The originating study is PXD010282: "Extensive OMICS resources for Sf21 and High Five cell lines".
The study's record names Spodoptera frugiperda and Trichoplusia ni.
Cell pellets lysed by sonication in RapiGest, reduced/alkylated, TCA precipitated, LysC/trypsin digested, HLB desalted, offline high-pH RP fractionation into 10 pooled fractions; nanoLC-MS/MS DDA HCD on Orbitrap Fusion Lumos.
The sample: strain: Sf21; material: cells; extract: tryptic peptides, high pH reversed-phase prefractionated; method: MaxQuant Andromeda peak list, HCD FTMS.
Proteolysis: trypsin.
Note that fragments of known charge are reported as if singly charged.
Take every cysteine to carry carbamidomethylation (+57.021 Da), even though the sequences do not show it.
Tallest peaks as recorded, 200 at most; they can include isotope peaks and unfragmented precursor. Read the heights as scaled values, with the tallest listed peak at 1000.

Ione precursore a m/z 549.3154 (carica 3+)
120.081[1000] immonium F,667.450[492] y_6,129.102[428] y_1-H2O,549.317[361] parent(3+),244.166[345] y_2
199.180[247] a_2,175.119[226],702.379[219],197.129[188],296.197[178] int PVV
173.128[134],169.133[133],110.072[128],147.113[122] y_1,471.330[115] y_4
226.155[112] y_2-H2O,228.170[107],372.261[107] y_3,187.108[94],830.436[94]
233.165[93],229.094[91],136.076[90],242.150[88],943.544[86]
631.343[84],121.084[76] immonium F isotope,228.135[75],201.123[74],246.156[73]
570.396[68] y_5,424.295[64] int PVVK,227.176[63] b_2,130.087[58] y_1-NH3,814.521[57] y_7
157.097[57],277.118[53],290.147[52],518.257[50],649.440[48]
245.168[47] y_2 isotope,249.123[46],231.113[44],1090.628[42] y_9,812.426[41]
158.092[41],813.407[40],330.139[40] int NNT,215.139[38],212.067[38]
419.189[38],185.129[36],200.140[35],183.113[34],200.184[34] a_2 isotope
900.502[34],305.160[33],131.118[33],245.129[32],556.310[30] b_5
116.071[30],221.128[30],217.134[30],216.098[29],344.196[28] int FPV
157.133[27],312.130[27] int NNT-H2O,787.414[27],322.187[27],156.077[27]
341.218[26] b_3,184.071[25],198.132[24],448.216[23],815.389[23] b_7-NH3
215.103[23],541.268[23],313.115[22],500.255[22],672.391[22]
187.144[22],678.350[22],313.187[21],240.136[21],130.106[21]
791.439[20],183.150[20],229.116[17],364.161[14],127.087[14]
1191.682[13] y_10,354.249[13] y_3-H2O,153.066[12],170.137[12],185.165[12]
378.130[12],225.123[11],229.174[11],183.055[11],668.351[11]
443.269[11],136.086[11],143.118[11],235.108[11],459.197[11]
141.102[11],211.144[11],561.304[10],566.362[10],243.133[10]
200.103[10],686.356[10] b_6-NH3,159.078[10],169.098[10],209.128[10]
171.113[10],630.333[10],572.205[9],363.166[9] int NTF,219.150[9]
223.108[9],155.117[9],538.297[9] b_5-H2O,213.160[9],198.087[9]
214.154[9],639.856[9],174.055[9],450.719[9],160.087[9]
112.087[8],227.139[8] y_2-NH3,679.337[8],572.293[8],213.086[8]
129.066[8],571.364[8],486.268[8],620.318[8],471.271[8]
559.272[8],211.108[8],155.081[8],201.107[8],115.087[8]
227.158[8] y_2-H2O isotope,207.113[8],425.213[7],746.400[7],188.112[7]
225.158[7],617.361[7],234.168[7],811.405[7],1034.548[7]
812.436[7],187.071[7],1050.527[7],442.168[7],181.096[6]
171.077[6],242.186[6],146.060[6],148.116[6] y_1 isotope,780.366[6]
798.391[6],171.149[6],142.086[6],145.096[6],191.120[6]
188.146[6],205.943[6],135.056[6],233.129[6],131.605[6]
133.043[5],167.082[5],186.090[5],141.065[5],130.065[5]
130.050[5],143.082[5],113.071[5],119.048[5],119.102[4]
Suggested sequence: LLNNTFEFPVVKPK (confident)
Molecular formula: C79H124N18O20
Error: +0.3 ppm
Backbone bonds with an ion: 11 of 13
Stretches of unproven order: F6-E7